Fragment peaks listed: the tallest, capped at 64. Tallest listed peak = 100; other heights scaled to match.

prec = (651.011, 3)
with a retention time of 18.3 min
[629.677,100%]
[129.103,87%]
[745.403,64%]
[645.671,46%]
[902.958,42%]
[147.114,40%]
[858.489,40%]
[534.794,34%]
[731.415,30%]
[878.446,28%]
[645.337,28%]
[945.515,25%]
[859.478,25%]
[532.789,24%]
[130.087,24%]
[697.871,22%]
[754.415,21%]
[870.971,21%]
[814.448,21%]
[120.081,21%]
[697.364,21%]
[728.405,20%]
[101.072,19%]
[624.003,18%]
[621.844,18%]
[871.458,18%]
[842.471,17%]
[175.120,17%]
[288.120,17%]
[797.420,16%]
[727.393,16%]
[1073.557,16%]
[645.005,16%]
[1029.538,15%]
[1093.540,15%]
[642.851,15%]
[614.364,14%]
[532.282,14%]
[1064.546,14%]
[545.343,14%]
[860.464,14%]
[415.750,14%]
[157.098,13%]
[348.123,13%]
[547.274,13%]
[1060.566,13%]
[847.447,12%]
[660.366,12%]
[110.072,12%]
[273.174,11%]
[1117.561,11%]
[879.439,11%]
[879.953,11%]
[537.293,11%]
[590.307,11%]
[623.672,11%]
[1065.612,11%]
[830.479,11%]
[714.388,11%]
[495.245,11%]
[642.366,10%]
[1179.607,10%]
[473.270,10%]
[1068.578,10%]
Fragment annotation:
147.114	y1 +K
545.343	y4 +RLE
273.174	y4 2+
660.366	y5 +D
731.415	y6 +A
878.446	y7 +M(+15.99)
1093.540	y9 +SQ
547.274	y9 2+
745.403	b7
858.489	b8 +I
945.515	b9 +S
473.270	b9 2+
537.293	b10 2+ +Q
902.958	b16 2+
129.103	y1-H2O
130.087	y1-NH3
642.366	y5-H2O
714.388	y6-NH3
814.448	y7-CH4SO
495.245	y8-NH3 2+
1029.538	y9-CH4SO
727.393	b7-H2O
629.677	prec-CH4SO 3+
645.005	prec-H2O 3+
645.337	prec-NH3 3+
101.072	imm Q
120.081	imm F
645.671	prec-NH3 3+ isotope
Candidate: FGVRPSTISQM(+15.99)ADRLEK (firm)
Modifications: oxidation on M11
Molecular formula: C83H139N25O27S
Monoisotopic mass: 1949.9993 Da
Share of listed intensity explained: 58%
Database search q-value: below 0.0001
Observed mass: 1950.011 Da
Order taken from the database: F1-T7, R14-E16

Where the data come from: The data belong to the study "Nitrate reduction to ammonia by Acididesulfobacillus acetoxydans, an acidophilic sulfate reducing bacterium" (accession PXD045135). Organism(s): Acididesulfobacillus acetoxydans. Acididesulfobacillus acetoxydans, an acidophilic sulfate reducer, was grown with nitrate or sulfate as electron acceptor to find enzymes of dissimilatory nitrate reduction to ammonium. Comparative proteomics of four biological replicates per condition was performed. Experimental condition: strain: DSM 29876; material: cells; medium: anoxic basal medium with glycerol and yeast extract; time: mid-exponential phase; treatment: nitrate as electron acceptor (20 mM nitrate). For digestion, trypsin was used. Precursors were fragmented using HCD; instrument: Orbitrap Exploris 480.